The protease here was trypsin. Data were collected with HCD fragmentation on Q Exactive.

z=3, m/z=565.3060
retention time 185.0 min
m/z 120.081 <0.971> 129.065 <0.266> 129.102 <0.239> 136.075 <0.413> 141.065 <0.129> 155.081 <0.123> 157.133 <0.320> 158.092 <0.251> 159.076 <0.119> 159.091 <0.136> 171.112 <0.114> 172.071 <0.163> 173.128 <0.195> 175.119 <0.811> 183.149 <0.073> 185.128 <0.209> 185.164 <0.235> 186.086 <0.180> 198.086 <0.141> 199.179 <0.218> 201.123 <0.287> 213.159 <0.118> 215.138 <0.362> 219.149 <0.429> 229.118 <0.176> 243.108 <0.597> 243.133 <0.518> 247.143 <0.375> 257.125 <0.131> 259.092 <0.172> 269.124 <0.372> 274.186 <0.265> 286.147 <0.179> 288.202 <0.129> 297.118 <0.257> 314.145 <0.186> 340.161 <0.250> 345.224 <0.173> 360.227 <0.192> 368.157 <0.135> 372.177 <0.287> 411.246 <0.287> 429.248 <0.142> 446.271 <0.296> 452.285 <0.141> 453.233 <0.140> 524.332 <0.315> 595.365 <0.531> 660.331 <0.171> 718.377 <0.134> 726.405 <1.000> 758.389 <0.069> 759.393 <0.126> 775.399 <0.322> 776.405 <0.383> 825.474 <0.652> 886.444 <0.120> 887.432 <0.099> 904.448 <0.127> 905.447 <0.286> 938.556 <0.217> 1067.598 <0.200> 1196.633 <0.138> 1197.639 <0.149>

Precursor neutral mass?
First m/z − 1.00728, then × 3: 1692.896 Da.

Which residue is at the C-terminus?
Arginine, symbol R.

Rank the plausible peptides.
AGNAALEELVMALHVR
Conf.: 99%

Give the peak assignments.
129.065 [b2], 158.092 [y1-NH3], 175.119 [y1], 243.108 [b3], 257.125 [int. NAA], 274.186 [y2], 297.118 [b4-NH3], 314.145 [b4], 368.157 [b5-NH3], 372.177 [int. LEE], 411.246 [y3], 524.332 [y4], 595.365 [y5], 726.405 [y6], 825.474 [y7], 938.556 [y8], 1067.598 [y9], 1196.633 [y10], 1197.639 [y10 13C]

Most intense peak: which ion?
m/z 726.405 corresponds to y6, i.e. the last 6 residues (MALHVR), charge 1+.

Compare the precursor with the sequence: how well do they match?
Theoretical m/z = 565.3067, thus error = -1.2 ppm.